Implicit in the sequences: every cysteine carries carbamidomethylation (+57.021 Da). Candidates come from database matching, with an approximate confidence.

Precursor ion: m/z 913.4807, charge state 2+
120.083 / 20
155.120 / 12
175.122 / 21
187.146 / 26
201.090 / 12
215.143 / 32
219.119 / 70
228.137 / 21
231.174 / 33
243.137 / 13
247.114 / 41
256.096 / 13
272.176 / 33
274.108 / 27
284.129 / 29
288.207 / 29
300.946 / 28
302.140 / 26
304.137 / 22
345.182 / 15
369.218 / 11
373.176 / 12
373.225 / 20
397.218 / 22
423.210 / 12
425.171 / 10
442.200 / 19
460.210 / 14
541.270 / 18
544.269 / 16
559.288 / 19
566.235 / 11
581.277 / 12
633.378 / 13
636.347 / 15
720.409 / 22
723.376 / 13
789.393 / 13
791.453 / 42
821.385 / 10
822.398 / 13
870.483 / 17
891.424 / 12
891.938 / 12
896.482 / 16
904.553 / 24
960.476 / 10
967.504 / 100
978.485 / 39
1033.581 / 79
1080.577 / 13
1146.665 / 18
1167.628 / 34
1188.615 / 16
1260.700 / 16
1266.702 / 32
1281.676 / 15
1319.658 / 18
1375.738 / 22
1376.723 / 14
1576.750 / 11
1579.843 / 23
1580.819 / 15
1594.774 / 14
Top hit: M(ox)VGFDNIEIASFLTPR (0.90)
Modified residues: oxidation on M1 | Theoretical neutral mass: 1824.9080 Da | Cleavages seen: 12 of 15 | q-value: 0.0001 | Protein: LacI family transcriptional regulator (CNY62_02915, A0A1D2LHB6) | Residues: 260-275 | Observed mass: 1824.947 Da | Order not fixed by the main ion series: M1-V2, E8-I9, F12-L13
Labelled peaks:
120.083: immonium F
175.122: y1
219.119: a2
247.114: b2
272.176: y2
304.137: b3
373.225: y3
566.235: b5
633.378: y5
720.409: y6
791.453: y7
1033.581: y9
1146.665: y10
1260.700: y11
1375.738: y12
1579.843: y14
Looks chimeric with: GTDVSVVSIPSFNLFDK/2 at m/z 912.98, with b3 274.108, b4 373.176, b5 460.210, y5 636.347, y8 967.504, y10 1167.628

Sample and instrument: Conditions of this sample: material: bacterial cells; medium: meat simulation medium; time: exponential growth phase. The digest was prepared with trypsin. Peptides were fragmented with HCD and the spectra were recorded on Q Exactive HF-X.